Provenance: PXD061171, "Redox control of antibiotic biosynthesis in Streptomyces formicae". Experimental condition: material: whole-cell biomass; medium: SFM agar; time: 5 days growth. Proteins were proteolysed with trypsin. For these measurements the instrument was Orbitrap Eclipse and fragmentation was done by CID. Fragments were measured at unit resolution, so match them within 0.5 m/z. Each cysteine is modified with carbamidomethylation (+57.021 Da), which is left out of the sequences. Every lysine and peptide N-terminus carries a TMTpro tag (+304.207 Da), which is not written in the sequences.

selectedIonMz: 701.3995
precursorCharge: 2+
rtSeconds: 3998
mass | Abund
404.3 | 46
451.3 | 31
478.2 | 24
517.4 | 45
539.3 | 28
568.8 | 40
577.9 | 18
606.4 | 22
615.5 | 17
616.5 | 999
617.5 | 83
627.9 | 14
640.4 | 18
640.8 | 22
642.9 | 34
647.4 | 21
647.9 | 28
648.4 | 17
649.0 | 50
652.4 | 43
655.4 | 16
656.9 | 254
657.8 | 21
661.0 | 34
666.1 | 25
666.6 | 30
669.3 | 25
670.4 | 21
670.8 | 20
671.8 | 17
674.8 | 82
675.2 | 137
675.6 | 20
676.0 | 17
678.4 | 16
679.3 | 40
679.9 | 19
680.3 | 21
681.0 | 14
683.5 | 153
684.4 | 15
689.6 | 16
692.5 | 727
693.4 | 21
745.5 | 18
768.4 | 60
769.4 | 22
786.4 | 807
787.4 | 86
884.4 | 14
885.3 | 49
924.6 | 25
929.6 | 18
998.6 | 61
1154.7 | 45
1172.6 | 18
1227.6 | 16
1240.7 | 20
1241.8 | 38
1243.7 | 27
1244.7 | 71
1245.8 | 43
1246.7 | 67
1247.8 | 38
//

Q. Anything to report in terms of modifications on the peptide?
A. No, nothing to report.

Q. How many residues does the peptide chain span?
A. 11 residues.

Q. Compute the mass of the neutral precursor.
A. M = (m/z − 1.00728) × 2 = 1400.784 Da.

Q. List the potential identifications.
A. VIVPPNTEGTA
Est. probability: 99%

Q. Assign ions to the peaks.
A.
478.2  y5
786.4  y8
998.6  y10
404.3  b1
517.4  b2
616.5  b3
924.6  b6
1154.7  b8
768.4  y8-H2O
692.5  parent-H2O²⁺
617.5  b3 13C
787.4  y8 13C

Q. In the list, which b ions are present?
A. b1, b2, b3, b6 and b8.

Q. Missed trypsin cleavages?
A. No site was missed.

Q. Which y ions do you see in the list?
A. y5, y8 and y10.

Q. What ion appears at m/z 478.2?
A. The peak at m/z 478.2 comes from y5, that is, the last 5 residues (TEGTA), charge 1+.